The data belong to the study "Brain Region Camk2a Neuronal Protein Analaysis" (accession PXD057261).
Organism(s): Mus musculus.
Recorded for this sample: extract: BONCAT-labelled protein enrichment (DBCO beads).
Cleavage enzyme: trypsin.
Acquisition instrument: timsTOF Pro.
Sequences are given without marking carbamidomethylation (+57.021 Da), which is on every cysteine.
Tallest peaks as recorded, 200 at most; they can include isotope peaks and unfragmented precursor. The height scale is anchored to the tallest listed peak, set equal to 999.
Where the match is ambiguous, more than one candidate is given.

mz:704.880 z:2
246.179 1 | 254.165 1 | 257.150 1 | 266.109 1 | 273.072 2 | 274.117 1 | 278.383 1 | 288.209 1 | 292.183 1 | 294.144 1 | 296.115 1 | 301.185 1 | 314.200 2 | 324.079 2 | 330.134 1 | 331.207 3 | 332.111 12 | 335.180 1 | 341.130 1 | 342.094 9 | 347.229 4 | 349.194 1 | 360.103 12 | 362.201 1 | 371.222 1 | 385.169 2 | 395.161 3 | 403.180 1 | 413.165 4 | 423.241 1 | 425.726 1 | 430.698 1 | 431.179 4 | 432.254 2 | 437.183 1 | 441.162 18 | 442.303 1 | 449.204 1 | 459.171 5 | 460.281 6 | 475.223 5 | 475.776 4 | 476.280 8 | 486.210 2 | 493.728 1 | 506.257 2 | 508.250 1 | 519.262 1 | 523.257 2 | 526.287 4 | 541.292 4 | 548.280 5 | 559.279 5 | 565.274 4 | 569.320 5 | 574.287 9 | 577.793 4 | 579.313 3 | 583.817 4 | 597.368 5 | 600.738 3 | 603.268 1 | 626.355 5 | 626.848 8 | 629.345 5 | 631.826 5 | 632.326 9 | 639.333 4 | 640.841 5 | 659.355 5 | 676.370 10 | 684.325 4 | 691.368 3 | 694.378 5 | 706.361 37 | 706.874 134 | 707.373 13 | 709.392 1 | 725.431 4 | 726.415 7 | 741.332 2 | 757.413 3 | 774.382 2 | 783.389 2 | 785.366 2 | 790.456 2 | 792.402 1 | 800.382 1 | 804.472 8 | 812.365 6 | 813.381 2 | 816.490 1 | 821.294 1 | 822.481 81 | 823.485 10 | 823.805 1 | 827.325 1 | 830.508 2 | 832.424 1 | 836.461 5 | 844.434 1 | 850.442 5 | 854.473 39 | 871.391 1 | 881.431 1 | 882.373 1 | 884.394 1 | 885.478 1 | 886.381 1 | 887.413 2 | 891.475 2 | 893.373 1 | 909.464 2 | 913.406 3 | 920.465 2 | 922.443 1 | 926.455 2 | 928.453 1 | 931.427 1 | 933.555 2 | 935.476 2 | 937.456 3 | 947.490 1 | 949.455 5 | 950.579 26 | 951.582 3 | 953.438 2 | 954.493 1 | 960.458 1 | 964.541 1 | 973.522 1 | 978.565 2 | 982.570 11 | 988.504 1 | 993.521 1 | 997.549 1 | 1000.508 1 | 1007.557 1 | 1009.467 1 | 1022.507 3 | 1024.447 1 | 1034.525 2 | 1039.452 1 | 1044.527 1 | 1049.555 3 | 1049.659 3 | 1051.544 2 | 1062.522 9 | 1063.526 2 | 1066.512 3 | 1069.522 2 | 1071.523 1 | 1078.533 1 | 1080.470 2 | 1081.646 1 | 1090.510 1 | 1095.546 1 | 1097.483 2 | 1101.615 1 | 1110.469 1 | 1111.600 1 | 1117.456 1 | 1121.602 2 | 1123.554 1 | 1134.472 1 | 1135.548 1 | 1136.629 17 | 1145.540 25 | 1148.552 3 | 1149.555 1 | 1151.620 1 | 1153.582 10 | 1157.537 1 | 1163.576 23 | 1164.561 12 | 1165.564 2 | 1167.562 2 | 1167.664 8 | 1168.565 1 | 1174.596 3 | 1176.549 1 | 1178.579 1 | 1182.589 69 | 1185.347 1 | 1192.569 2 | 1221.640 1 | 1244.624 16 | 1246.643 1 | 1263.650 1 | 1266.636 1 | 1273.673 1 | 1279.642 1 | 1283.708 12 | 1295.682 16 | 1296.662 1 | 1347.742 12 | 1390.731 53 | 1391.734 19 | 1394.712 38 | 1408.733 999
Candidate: [Formyl]-EDSVKPGAHLTVK - 0.30; or EDS[Formyl]VKPGAHLTVK - 0.05
Same sequence; the site is what is uncertain.
Ion assignments for the leading candidate:
  246.179 y2
  347.229 y3
  597.368 y5
  725.431 y7
  822.481 y8
  950.579 y9
  1049.659 y10
  626.355 y12(2+)
  273.072 b2
  360.103 b3
  459.171 b4
  684.325 b6
  741.332 b7
  812.365 b8
  949.455 b9
  475.223 b9(2+)
  1062.522 b10
  1163.576 b11
  631.826 b12(2+)
  442.303 y4-18
  804.472 y8-18
  933.555 y9-17
  342.094 b3-18
  441.162 b4-18
  931.427 b9-18
  1044.527 b10-18
  523.257 b10-17(2+)
  1145.540 b11-18
  1244.624 b12-18
  332.111 a3
  431.179 a4
  1034.525 a10
  823.485 y8+i
  951.582 y9+i
  1063.526 b10+i